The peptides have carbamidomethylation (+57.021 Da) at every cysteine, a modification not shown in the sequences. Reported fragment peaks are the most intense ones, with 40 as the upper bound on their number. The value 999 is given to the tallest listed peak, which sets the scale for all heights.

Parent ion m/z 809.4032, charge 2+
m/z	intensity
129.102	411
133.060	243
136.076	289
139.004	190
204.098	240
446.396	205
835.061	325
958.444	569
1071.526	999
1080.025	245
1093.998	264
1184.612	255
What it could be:
* KTNPDDSSLILTEAN, 0.90
Formula: C67H112N18O28
Theoretical neutral mass: 1616.7893 Da
Matched intensity: 54%
Backbone bonds with an ion: 5 of 14
Source protein: Tetratricopeptide repeat-containing protein (SAMN05444388_105333, A0A1M5PDG3)
Location: 259-273
Protein's organism: Flavobacterium johnsoniae
Precursor neutral mass: 1616.792 Da
Peptide ends: one end was not made by the enzyme
Residues whose order the peaks leave open: K1-L9, T12-E13
Fragment matches:
133.060  y1
204.098  y2
958.444  b9
1071.526  b10
1184.612  b11

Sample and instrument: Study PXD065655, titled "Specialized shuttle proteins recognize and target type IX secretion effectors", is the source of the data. The sample is from Flavobacterium johnsoniae. Sample details: strain: CJ1827 (streptomycin-resistant derivative of ATCC 17061); material: cell lysate; medium: Casitone Yeast Extract (CYE); extract: anti-GFP co-immunoprecipitation after DSSO cross-linking. Enzymatic digestion was performed using trypsin. Data acquired on Q Exactive Plus. These are deconvoluted peaks, so an ion of higher charge, the precursor included, can appear at its 1+ m/z.